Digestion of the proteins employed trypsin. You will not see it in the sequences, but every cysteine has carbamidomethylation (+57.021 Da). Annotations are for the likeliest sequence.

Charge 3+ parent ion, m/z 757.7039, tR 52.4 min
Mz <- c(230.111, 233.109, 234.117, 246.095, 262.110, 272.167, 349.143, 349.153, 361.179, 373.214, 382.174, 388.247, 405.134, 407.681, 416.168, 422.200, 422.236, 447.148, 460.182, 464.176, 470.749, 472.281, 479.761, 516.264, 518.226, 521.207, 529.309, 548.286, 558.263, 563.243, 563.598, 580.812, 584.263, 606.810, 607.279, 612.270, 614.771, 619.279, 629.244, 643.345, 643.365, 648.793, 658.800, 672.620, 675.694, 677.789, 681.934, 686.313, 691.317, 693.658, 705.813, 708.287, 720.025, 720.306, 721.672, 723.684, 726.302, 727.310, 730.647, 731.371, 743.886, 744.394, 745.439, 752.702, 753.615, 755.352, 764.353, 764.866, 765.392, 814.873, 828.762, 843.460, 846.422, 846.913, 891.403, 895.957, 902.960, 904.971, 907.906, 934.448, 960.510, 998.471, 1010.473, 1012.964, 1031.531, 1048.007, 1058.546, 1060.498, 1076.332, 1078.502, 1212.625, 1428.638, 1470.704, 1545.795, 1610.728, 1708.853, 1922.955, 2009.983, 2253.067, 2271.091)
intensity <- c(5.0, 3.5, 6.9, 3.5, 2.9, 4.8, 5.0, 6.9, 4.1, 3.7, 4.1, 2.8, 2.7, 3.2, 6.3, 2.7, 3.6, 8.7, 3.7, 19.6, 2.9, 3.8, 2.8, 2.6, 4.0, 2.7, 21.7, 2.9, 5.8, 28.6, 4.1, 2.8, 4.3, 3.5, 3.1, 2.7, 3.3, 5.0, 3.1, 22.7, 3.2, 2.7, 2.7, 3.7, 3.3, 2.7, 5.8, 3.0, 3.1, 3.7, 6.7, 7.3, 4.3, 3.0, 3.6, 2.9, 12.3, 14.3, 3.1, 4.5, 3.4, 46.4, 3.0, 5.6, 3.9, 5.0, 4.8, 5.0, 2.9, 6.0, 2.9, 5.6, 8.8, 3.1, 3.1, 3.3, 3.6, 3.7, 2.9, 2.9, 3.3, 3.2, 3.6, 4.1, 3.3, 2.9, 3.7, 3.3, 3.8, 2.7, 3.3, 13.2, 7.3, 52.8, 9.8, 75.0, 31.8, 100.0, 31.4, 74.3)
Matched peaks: y2 +PR (272.167), y3 +T (373.214), y4 +V (472.281), y5 +G (529.309), y6 +N (643.345), y7 +T (744.394), y8 +V (843.460), y8(2+) (422.236), y10 +TN (1058.546), y14 (1545.795), y15 +Y (1708.853), y17 +DV (1922.955), y18 +S (2009.983), b3 +NFS (349.153), b4 +D (464.176), b5 +V (563.243), b6 +Y (726.302), b10(2+) (607.279), b12 +TN (1428.638), b13(2+) +V (764.353), b14(2+) +T (814.873), y9-NH3(2+) (470.749), y15-NH3(2+) (846.422), y16-NH3(2+) (895.957), b4-NH3 (447.148), b6-H2O (708.287), b11-H2O(2+) (648.793), b12-H2O(2+) (705.813), b13-H2O(2+) (755.352), b14-H2O (1610.728), b16-H2O(2+) (891.403), precursor (2271.091)
Suggested sequence: NFSDVYPDKFTNVTNGVTPR (prob. 0.99)
Modifications: none
Precursor mass error: -3.0 ppm
Matched intensity: 68%
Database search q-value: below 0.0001
Observed mass: 2270.090 Da
Stretches of unproven order: N1-F2, P7-F10, T11-N12, P19-R20